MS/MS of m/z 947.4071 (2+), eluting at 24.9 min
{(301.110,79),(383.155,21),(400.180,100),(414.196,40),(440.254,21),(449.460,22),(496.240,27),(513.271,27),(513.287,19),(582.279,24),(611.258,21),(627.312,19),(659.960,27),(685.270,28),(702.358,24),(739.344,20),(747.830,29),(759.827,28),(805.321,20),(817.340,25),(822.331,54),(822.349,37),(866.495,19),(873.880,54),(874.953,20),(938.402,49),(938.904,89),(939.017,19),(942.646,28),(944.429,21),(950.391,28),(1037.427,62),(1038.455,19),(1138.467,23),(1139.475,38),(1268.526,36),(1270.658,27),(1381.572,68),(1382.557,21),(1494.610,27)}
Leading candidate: DGQVINETSQHH(cam)DDLE (uncertain, 60%); alternatively DGQVINETSQHHD(cam)DLE (outside chance, 10%); alternatively DGQVINETSQH(cam)HDDLE (outside chance, 5%); alternatively none of these (outside chance, 25%)
The peaks do not settle the modification site.
Labelled peaks, taking the likeliest candidate: 301.11: b3, 383.16: b4-NH3, 400.18: b4, 496.24: b5-NH3, 513.27: b5, 627.31: b6, 685.27: y5, 747.83: y12++, 759.83: b13++, 817.34: b14++, 822.33: y6, 873.88: b15++, 938.40: p-H2O++, 938.90: p-NH3++, 944.43: b9, 950.39: y7, 1037.43: y8, 1138.47: y9, 1381.57: y11, 1494.61: y12

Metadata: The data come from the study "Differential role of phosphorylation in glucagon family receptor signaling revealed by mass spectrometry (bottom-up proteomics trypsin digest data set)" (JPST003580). The specimen is from Homo sapiens. Recorded for this sample: strain: FreeStyle 293-F; material: cells; treatment: vehicle (DMSO); time: 10 min. Proteins were proteolysed with trypsin.